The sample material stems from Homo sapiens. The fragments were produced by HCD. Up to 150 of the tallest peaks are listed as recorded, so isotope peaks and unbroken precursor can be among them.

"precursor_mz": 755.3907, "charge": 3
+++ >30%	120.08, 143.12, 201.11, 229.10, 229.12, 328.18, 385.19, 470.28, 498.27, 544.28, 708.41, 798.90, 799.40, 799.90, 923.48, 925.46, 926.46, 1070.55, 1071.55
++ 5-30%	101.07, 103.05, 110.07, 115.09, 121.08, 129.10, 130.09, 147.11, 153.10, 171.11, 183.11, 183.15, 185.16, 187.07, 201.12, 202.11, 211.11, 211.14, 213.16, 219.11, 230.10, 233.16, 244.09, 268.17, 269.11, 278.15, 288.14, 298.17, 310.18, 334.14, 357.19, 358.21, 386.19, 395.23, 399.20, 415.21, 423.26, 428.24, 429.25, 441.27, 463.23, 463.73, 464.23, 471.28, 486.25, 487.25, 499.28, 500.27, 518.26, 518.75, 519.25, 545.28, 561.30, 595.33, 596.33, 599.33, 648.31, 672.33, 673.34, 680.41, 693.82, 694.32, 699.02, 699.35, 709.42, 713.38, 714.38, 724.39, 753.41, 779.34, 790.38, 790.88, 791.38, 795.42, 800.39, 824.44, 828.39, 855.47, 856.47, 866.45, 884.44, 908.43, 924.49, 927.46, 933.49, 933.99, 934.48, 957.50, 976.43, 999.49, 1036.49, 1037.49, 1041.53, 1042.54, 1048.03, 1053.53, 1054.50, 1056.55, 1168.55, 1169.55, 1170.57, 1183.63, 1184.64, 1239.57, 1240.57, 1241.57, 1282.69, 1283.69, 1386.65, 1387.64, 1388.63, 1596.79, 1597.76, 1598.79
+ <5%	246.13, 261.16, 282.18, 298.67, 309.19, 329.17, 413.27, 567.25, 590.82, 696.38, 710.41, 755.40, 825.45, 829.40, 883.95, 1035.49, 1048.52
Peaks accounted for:
mz,ion
147.11,y1 +K
278.15,y2 +M
415.21,y3 +H
486.25,y4 +A
599.33,y5 +I
713.38,y6 +N
357.19,y6^2+
828.39,y7 +D
925.46,y8 +P
463.23,y8^2+
1053.53,y9 +Q
1168.55,y10 +D
1239.57,y11 +A
1386.65,y12 +F
693.82,y12^2+
1596.79,y14 +PL
798.90,y14^2+
883.95,y16^2+ +GI
933.49,y17^2+ +V
171.11,b2 +GI
268.17,b3 +P
399.20,b4 +M
498.27,b5 +V
129.10,y1-18
130.09,y1-17
908.43,y8-17
1035.49,y9-18
1036.49,y9-17
518.26,y9-18^2+
518.75,y9-17^2+
790.38,y14-17^2+
153.10,b2-18
143.12,a2
470.28,a5
183.15,internal-IP-28
187.07,internal-AD
201.11,internal-PM-28
211.14,internal-IP
219.11,internal-FA
229.10,internal-PM
233.16,internal-LF-28
244.09,internal-DQ
261.16,internal-LF
269.11,internal-HM
288.14,internal-MVG
334.14,internal-FAD
358.21,internal-PLF
385.19,internal-PMVG
429.25,internal-PLFA
544.28,internal-PLFAD
648.31,internal-PDNIAH
672.33,internal-PLFADQ
101.07,Q immonium
110.07,H immonium
120.08,F immonium
121.08,F immonium M+1
202.11,internal-PM-28 M+1
230.10,internal-PM M+1
386.19,internal-PMVG M+1
463.73,y8^2+ M+1
464.23,y8^2+ M+2
471.28,a5 M+1
487.25,y4 M+1
499.28,b5 M+1
519.25,y9-17^2+ M+1
545.28,internal-PLFAD M+1
673.34,internal-PLFADQ M+1
694.32,y12^2+ M+1
714.38,y6 M+1
790.88,y14-17^2+ M+1
791.38,y14-17^2+ M+2
799.40,y14^2+ M+1
799.90,y14^2+ M+2
800.39,y14^2+ M+3
829.40,y7 M+1
926.46,y8 M+1
927.46,y8 M+2
1037.49,y9-17 M+1
1169.55,y10 M+1
1240.57,y11 M+1
1241.57,y11 M+2
Peptide: GIPMVGIPLFADQPDNIAHMK (prob. 0.99)
Modifications: none
Molecular formula: C102H162N26O28S2
Theoretical neutral mass: 2263.1493 Da
Matched intensity: 66%
Protein match: UDP-glucuronosyltransferase 2B7 (UGT2B7, P16662)
Taxon: Homo sapiens
Precursor neutral mass: 2263.150 Da
Stretches of unproven order: G1-I2, G6-I7, P8-L9